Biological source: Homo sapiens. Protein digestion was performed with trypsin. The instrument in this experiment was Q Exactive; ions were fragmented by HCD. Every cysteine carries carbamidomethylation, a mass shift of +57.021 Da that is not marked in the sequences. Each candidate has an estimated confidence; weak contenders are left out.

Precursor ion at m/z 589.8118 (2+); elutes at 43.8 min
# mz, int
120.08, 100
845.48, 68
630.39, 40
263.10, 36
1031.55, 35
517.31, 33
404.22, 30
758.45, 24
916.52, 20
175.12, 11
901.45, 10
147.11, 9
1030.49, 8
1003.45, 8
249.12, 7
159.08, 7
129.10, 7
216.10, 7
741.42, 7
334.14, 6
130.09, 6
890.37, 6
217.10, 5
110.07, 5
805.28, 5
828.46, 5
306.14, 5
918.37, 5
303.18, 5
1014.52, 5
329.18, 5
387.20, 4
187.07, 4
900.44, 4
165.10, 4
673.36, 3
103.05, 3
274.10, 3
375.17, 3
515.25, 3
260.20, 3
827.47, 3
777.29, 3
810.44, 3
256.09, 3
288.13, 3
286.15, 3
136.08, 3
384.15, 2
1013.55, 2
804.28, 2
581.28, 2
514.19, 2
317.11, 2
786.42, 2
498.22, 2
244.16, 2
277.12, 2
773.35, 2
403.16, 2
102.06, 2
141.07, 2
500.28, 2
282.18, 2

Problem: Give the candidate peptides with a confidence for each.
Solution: FN[Deamidated]ASQLITQR
Assignment confidence: 0.99

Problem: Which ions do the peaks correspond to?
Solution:
y1+	175.12
y2+	303.18
y3+	404.22
y4+	517.31
y5+	630.39
y6+	758.45
y7+	845.48
y8+	916.52
y9+	1031.55
b2+	263.10
b3+	334.14
y2-NH3+	286.15
y3-NH3+	387.20
y4-NH3+	500.28
y6-NH3+	741.42
y7-H2O+	827.47
y7-NH3+	828.46
y9-NH3+	1014.52
b3-NH3+	317.11
b4-H2O+	403.16
a3+	306.14
internal-AS-H2O	141.07
internal-AS	159.08
internal-N[Deamidated]A	187.07
internal-SQ	216.10
internal-N[Deamidated]AS-H2O	256.09
internal-N[Deamidated]AS	274.10
internal-SQL	329.18
imm(F)	120.08

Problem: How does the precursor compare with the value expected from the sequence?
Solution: That is an error of -0.1 ppm, since the calculated m/z is 589.8118.

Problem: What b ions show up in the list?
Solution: b2 and b3.

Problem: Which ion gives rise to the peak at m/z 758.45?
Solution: The peak at m/z 758.45 comes from y6+, that is, the last 6 residues (QLITQR), charge 1+.